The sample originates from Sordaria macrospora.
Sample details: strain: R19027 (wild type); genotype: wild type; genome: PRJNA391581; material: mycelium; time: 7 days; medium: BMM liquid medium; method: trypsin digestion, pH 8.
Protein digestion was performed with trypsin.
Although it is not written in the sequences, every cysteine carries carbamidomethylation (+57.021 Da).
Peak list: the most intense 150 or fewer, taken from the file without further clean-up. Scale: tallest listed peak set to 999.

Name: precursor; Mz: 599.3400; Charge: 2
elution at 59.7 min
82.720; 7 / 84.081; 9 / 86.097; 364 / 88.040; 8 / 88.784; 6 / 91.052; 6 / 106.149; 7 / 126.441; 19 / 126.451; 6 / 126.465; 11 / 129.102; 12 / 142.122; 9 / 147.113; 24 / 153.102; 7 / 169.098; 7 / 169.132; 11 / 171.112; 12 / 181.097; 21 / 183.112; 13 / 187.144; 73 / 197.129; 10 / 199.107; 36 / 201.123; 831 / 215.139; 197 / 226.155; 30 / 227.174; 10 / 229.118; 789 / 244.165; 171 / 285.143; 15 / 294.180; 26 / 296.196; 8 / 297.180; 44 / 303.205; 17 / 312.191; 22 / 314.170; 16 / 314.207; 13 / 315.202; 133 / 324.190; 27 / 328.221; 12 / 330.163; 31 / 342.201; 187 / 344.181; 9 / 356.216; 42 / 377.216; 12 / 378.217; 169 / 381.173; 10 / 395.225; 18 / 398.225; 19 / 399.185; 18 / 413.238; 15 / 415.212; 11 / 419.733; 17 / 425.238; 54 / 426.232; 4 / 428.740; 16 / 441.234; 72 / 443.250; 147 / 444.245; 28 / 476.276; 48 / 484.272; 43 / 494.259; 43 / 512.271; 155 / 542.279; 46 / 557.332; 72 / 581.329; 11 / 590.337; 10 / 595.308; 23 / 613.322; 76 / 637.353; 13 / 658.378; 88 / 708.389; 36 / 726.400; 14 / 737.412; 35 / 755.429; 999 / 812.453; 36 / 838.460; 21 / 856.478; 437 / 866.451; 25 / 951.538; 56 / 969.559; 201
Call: DLLTPTLEAPK
Certainty: very strong
PTMs: none; Error: +0.2 ppm; Intensity explained: 88%; Bonds covered: 9 of 10; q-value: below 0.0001; From protein: Carnitine O-acetyltransferase, mitochondrial (SMACR_01845, A0A8S9A5W8); Precursor neutral mass: 1196.665 Da; Residues the ladder does not order: D1-L2
Peak identities:
y1 +K	147.113
y2 +P	244.165
y3 +A	315.202
y4 +E	444.245
y5 +L	557.332
y6 +T	658.378
y7 +P	755.429
y7++	378.217
y8 +T	856.478
y8++	428.740
y9 +L	969.559
b2 +DL	229.118
b3 +L	342.201
b4 +T	443.250
y1-H2O	129.102
y2-H2O	226.155
y4-H2O	426.232
y7-H2O	737.412
y8-H2O	838.460
y8-H2O++	419.733
y9-H2O++	476.276
b3-H2O	324.190
b4-H2O	425.238
a1	88.040
a2	201.123
a3	314.207
precursor-H2O++	590.337
int(AP)	169.098
int(TP-CO)	171.112
int(TP-H2O)	181.097
int(LT-CO)	187.144
int(LT-H2O)	197.129
int(TP)	199.107
int(LT)	215.139
int(LL)	227.174
int(LTP-H2O)	294.180
int(LTP)	312.191
int(LEA)	314.170
int(LLT)	328.221
int(TLE)	344.181
int(LTPT)	413.238
int(PTLE)	441.234
int(PTLEA)	512.271
immonium K-NH3	84.081
immonium L/I	86.097